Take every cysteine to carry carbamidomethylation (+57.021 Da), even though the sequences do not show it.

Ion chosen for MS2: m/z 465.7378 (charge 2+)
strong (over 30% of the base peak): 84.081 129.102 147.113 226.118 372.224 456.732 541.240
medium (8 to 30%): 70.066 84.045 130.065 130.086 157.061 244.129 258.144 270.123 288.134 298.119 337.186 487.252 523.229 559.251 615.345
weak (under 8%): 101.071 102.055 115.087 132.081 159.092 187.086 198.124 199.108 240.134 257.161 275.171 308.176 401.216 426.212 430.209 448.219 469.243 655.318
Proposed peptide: EWKDPQK
Probability: 99%
Molecular formula: C42H63N11O13 | Precursor mass error: +0.4 ppm | Matched intensity: 86% | Bond coverage: 6 of 6 | Precursor neutral mass: 929.461 Da | Order taken from the database: none
Peak labels:
147.113,y1
275.171,y2
372.224,y3
487.252,y4
244.129,y4^2
615.345,y5
308.176,y5^2
401.216,y6^2
559.251,b4
129.102,y1-H2O
130.086,y1-NH3
257.161,y2-H2O
258.144,y2-NH3
469.243,y4-H2O
298.119,b2-H2O
426.212,b3-H2O
541.240,b4-H2O
102.055,a1
288.134,a2
456.732,precursor-H2O^2
198.124,internal-PQ-CO
226.118,internal-PQ
430.209,internal-WKD
70.066,imm P
84.045,imm E-H2O
84.081,imm K-NH3
101.071,imm Q
159.092,imm W

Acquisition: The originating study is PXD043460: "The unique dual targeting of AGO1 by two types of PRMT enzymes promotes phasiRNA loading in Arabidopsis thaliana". Sample origin: Arabidopsis thaliana. Experimental condition: extract: in-gel trypsin digest. enzyme=trypsin. The instrument in this experiment was Q Exactive.